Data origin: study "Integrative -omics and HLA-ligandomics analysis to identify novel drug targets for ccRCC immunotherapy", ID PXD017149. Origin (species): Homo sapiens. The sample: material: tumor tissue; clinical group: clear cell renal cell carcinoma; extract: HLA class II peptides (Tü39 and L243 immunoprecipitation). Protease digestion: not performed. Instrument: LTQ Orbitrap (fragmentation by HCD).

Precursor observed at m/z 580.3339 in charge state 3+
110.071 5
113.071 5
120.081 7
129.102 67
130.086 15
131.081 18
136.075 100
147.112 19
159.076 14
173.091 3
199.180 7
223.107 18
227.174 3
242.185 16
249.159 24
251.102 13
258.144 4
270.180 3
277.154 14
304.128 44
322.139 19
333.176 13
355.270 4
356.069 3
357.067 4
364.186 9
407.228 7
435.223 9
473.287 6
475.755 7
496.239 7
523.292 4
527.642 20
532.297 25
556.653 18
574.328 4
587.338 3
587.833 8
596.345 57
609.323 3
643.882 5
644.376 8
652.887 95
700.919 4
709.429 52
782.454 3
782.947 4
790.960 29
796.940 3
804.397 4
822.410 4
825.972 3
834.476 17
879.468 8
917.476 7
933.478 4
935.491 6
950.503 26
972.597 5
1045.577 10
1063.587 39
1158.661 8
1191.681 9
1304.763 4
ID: ASYILKLANRLYGEK, probability 99%
PTMs: none; Molecular formula: C80H131N21O22; Mass error: +1.2 ppm; Protein's organism: Homo sapiens; Neutral mass: 1737.980 Da; Order not fixed by the main ion series: N9-R10, G13-E14
Interpreted peaks: 136.08 is imm. Y; 652.89 is y11++; 129.10 is y1-H2O; 596.35 is y10++; 709.43 is y12++; 304.13 is b3-H2O; 1063.59 is y9; 790.96 is y13++; 950.50 is y8; 532.30 is y9++; 249.16 is internal-YI-CO; 527.64 is y13+++; 147.11 is y1; 322.14 is b3; 223.11 is internal-SY-CO; 131.08 is a2; 556.65 is y14+++; 834.48 is y14++; 242.19 is internal-LK; 130.09 is y1-NH3; 159.08 is b2; 277.15 is internal-YI; 333.18 is y3; 251.10 is internal-SY; 1045.58 is y9-H2O; 1191.68 is y10; 364.19 is internal-SYI; 435.22 is b4; 587.83 is y10-NH3++; 644.38 is y11-NH3++; 879.47 is y7; 199.18 is internal-IL-CO; 475.76 is y8++; 496.24 is y4; 407.23 is a4; 473.29 is y12+++; 643.88 is y11-H2O++; 1304.76 is y11; 258.14 is y2-H2O; 355.27 is internal-ILK; 574.33 is parent-H2O+++; 700.92 is y12-NH3++; 523.29 is y9-H2O++; 933.48 is y8-NH3; 782.45 is y13-NH3++; 796.94 is b14++; 609.32 is y5; 587.34 is y10-H2O++; 227.17 is internal-IL